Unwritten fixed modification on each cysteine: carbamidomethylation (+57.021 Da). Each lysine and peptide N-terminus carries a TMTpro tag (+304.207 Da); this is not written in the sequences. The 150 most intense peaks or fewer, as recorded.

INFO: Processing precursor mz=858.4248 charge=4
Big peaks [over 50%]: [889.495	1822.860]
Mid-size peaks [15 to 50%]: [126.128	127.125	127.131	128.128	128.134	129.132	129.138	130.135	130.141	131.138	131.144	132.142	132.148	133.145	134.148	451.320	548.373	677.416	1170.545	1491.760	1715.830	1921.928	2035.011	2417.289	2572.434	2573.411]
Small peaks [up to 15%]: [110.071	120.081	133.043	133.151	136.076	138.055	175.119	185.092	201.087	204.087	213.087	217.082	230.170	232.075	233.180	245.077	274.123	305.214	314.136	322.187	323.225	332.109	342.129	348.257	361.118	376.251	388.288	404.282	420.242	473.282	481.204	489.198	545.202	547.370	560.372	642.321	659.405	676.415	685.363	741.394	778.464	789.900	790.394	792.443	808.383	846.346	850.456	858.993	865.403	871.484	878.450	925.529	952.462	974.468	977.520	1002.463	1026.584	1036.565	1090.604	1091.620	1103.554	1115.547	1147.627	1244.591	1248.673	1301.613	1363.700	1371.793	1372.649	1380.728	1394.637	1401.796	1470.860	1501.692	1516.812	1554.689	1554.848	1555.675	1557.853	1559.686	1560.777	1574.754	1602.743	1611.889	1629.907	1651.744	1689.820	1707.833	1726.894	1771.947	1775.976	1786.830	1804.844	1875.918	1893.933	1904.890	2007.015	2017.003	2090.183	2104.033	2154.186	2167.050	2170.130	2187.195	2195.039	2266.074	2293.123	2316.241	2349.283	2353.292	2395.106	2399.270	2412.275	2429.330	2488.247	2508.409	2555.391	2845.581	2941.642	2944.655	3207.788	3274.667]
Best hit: LCYHVLGTDQSEDVLCAEFPDEPK (confidence 99%)
Chemical formula: C138[13C]14H234N32[15N]4O49S2
Mass error: -0.5 ppm
Share of listed intensity explained: 70%
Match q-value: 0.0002
From protein: Prolyl endopeptidase (Prep, O70196)
Location: 210-233
Species: Rattus norvegicus
Annotation:
ion	m/z
y1	451.32
y2	548.37
y3	677.42
y4	792.44
y5	889.50
y6	1036.57
b3	741.39
b4	878.45
b5	977.52
b6	1090.60
b7	1147.63
b8	1248.67
b9	1363.70
b10	1491.76
b11++	789.90
b12	1707.83
b13	1822.86
b14	1921.93
b15	2035.01
b16	2195.04
b17	2266.07
b18	2395.11
y3-H2O	659.41
y5-H2O	871.48
b11-H2O	1560.78
b12-H2O	1689.82
b13-H2O	1804.84
b14-NH3	1904.89
b14-H2O++	952.46
b15-H2O	2017.00
a4	850.46
a14	1893.93
a15	2007.02
a16	2167.05
int PD-CO	185.09
int AE	201.09
int PD	213.09
int TD	217.08
int CA	232.08
int ED	245.08
int LC	274.12
int SED	332.11
int PDE	342.13
int CAE	361.12
int EFPD	489.20
H immonium	110.07
F immonium	120.08
C(cam) immonium	133.04
Y immonium	136.08
intact tag	305.21
tag reporter	126.13
tag reporter	127.13
tag reporter	127.13
tag reporter	128.13
tag reporter	128.13
tag reporter	129.13
tag reporter	129.14
tag reporter	130.14
tag reporter	130.14
tag reporter	131.14
tag reporter	131.14
tag reporter	132.14
tag reporter	132.15
tag reporter	133.15
tag reporter	133.15
tag reporter	134.15
b11++ isotope	790.39

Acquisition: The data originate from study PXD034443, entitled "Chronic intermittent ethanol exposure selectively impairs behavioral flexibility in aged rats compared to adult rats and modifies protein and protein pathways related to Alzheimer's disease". The sample under study is from Rattus norvegicus. Sample conditions: material: hippocampus; time: young adult (8 weeks old at start); tmt mix: ethanol gavage and water gavage rats; fraction: 21. Proteins were cut into peptides with trypsin. The instrument in this experiment was Q Exactive HF.